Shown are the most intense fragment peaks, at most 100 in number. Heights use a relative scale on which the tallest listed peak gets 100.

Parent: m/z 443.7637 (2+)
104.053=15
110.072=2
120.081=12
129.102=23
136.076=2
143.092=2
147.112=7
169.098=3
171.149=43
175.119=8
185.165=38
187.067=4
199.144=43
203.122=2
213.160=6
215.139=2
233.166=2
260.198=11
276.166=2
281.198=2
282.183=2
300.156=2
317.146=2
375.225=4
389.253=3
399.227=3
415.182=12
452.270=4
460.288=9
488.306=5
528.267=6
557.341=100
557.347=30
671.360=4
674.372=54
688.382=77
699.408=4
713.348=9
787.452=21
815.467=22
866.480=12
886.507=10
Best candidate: VVMPALTR
Reliability: almost certain, 99%
Molecular formula: C39H71N11O10S
Precursor error: +2.5 ppm
Intensity explained: 53%
Backbone bonds with an ion: 7 of 7
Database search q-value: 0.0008
Order taken from the database: none
Annotation: y1 175.12 | y2 276.17 | y3 389.25 | y4 460.29 | y5 557.34 | y6 688.38 | y7 787.45 | b2 199.14 | y6-NH3 671.36 | a2 171.15 | int(PA) 169.10 | int(LT) 215.14 | int(PAL) 282.18 | immonium M 104.05

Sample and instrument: The peptides result from digestion with trypsin.